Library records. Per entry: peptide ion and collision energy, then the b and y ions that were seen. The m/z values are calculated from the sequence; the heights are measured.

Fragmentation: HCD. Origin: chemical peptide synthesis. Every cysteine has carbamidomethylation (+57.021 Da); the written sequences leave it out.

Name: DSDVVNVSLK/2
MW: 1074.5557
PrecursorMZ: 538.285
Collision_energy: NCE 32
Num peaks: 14
147.113 9 y1+
203.066 21 b2+
260.197 7 y2+
318.093 57 b3+
347.229 24 y3+
417.162 13 b4+
446.297 9 y4+
516.230 2 b5+
560.340 42 y5+
659.409 100 y6+
729.341 1 b7+
758.477 32 y7+
873.504 40 y8+
960.536 1 y9+

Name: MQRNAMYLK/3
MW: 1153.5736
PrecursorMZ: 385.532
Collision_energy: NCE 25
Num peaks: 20
147.113 26 y1+
208.607 1 b3++
212.134 2 y3++
260.106 2 b2+
260.197 14 y2+
265.629 4 b4++
277.654 1 y4++
301.147 8 b5++
370.194 3 y6++
416.207 2 b3+
423.260 25 y3+
448.245 23 y7++
512.274 100 y8++
530.250 8 b4+
554.301 15 y4+
601.287 17 b5+
625.338 3 y5+
732.328 6 b6+
739.381 1 y6+
895.391 5 b7+

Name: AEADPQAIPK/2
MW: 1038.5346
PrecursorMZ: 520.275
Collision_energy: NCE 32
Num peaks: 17
147.113 12 y1+
201.087 100 b2+
244.166 59 y2+
272.124 12 b3+
327.203 24 y6++
357.250 8 y3+
384.716 2 y7++
387.151 8 b4+
428.287 6 y4+
556.345 2 y5+
612.262 2 b6+
653.398 76 y6+
683.299 6 b7+
768.425 13 y7+
796.384 12 b8+
839.462 43 y8+
968.505 1 y9+

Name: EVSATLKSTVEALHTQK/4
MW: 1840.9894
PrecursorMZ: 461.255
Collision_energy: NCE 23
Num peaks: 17
147.113 3 y1+
229.118 5 b2+
413.725 5 y7++
452.261 16 y12+++
463.259 5 y8++
485.944 34 y13+++
509.623 21 y14+++
513.278 3 y4+
513.783 2 y9++
538.633 100 y15+++
557.299 10 y10++
571.656 2 y16+++
621.346 3 y11++
626.362 2 y5+
697.399 3 y6+
728.412 5 y13++
826.442 3 y7+

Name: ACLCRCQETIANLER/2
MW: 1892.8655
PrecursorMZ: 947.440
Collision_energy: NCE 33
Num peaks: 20
175.119 100 y1+
232.075 30 b2+
304.162 13 y2+
345.159 10 b3+
417.246 11 y3+
531.289 19 y4+
590.239 10 b9++
602.326 26 y5+
661.291 11 b5+
695.349 11 y11++
715.410 11 y6+
816.457 33 y7+
945.500 17 y8+
1073.559 17 y9+
1078.423 15 b8+
1233.589 30 y10+
1292.554 14 b10+
1363.592 9 b11+
1477.635 14 b12+
1719.761 27 b14+

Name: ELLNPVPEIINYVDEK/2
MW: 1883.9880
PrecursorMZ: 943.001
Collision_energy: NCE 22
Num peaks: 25
147.113 1 y1+
243.134 14 b2+
276.155 3 y2+
356.218 11 b3+
391.182 7 y3+
470.261 37 b4+
490.251 4 y4+
567.314 6 b5+
610.314 7 y10++
653.314 2 y5+
666.382 34 b6+
708.374 15 y12++
765.396 26 y13++
767.357 6 y6+
821.938 7 y14++
880.441 5 y7+
993.525 3 y8+
1005.562 1 b9+
1118.646 1 b10+
1122.568 1 y9+
1219.620 100 y10+
1318.689 5 y11+
1415.742 53 y12+
1494.820 1 b13+
1529.785 7 y13+

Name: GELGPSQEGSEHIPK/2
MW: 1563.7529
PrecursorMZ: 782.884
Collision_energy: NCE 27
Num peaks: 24
147.113 2 y1+
187.071 9 b2+
244.166 100 y2+
300.155 7 b3+
357.177 9 b4+
357.250 9 y3+
494.309 5 y4+
541.262 1 b6+
604.799 50 y11++
633.310 78 y12++
661.305 3 b13++
669.320 4 b7+
689.852 69 y13++
709.831 1 b14++
710.383 2 y6+
754.373 2 y14++
767.405 19 y7+
798.363 6 b8+
896.447 20 y8+
1024.506 7 y9+
1111.538 6 y10+
1208.591 28 y11+
1265.612 15 y12+
1321.602 50 b13+

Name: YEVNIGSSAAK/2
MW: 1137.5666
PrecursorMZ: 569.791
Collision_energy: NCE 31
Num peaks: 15
147.113 17 y1+
218.150 6 y2+
289.187 3 y3+
293.113 93 b2+
376.219 5 y4+
392.182 9 b3+
423.738 2 y9++
463.251 7 y5+
506.225 8 b4+
520.273 59 y6+
619.309 3 b5+
633.357 25 y7+
747.400 51 y8+
846.468 100 y9+
975.511 13 y10+

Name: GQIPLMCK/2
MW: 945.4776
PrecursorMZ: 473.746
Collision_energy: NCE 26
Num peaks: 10
147.113 3 y1+
186.087 74 b2+
299.171 13 b3+
307.143 5 y2+
324.664 10 y5++
381.206 6 y6++
438.184 5 y3+
551.268 3 y4+
648.321 100 y5+
761.405 20 y6+

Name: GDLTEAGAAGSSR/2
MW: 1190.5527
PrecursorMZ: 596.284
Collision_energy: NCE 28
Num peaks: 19
175.119 2 y1+
262.151 3 y2+
286.140 15 b3+
349.183 4 y3+
387.187 18 b4+
406.204 25 y4+
453.717 6 y10++
477.242 27 y5+
510.259 3 y11++
516.230 8 b5+
548.279 19 y6+
587.267 29 b6+
605.300 100 y7+
644.289 2 b7+
676.337 89 y8+
715.326 3 b8+
786.363 3 b9+
805.380 61 y9+
906.428 35 y10+

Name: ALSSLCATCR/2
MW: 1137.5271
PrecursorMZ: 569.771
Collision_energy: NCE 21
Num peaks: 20
175.119 4 y1+
185.128 52 b2+
272.160 19 b3+
334.136 2 y5++
335.150 13 y2+
359.193 15 b4+
390.678 9 y6++
434.194 6 y7++
436.197 18 y3+
472.277 19 b5+
477.710 77 y8++
507.234 34 y4+
534.252 18 y9++
632.307 7 b6+
667.265 100 y5+
703.344 4 b7+
780.349 48 y6+
804.392 4 b8+
867.381 39 y7+
954.413 99 y8+

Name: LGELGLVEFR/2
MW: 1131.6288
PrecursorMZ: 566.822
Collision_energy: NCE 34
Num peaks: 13
171.113 31 b2+
175.119 7 y1+
300.155 45 b3+
322.187 24 y2+
413.239 3 b4+
451.230 15 y3+
470.261 3 b5+
550.298 28 y4+
663.382 16 y5+
720.404 100 y6+
833.488 39 y7+
962.531 10 y8+
1019.552 36 y9+